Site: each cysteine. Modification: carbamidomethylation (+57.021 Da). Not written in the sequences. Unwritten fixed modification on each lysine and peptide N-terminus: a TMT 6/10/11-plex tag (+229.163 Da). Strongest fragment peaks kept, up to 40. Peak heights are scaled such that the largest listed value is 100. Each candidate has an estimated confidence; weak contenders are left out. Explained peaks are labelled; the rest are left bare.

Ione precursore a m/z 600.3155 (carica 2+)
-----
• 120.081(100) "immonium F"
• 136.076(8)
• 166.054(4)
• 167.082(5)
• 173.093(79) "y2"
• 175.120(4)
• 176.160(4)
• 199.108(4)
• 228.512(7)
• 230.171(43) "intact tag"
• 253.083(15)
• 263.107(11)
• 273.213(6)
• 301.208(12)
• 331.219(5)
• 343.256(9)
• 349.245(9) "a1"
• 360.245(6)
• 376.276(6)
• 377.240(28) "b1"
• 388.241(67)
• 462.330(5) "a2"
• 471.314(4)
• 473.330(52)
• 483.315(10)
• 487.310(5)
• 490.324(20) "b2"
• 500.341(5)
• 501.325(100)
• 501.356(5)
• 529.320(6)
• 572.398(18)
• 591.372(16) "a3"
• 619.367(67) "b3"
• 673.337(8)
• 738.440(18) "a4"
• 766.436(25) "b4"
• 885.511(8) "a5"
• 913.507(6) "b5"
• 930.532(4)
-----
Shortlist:
1. FIEFFNPG (confidence 99%)
Mods: only the fixed ones
Theoretical neutral mass: 1198.6226 Da
Mass error: -5.1 ppm
Source protein: Sterol esterase TGL1 (TGL1, P34163)
Location: 416-423
Species: Saccharomyces cerevisiae
Measured neutral mass: 1198.616 Da
Cleavage: one end was not made by the enzyme

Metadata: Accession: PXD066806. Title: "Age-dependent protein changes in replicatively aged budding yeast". Sample origin: Saccharomyces cerevisiae. Sample details: strain: BY4743 (diploid); material: isolated nuclei. Proteins were subjected to digestion with trypsin. What were the spectra measured on? Q Exactive.